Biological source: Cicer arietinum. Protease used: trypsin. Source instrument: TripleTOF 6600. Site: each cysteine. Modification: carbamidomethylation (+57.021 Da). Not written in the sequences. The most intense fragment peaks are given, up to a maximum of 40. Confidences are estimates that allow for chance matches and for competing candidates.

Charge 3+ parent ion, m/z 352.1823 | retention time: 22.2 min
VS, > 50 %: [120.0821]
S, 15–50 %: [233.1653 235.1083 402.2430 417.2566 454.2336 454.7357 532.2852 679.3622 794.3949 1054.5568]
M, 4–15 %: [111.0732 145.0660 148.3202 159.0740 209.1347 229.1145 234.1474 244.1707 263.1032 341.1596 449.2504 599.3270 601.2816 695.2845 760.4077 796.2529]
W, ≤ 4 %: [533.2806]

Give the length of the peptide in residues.
The peptide is 8 residues long.

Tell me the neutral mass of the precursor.
1053.525 Da; that is (m/z − 1.00728) times 3.

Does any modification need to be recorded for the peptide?
No, none to report.

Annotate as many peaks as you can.
mz,ion
417.2566,y3 +NKR
209.1347,y3 2+
532.2852,y4 +D
679.3622,y5 +F
794.3949,y6 +D
454.2336,y7 2+ +I
233.1653,a2
235.1083,int. DF-CO
263.1032,int. DF
120.0821,imm F

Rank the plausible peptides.
1) FIDFDNKR, firm, 99%

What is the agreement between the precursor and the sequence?
Calculated m/z 352.1821 implies an error of +0.7 ppm.

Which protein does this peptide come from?
HECT-type E3 ubiquitin transferase (LOC101507659, A0A1S2XJW6), residues 3281 to 3288; it is shared, with other genes numbering 2.

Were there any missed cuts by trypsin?
Yes, 1; the enzyme did not cut after K7.

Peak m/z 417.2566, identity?
The ion y3 accounts for m/z 417.2566: the last 3 residues (NKR), charge 1+.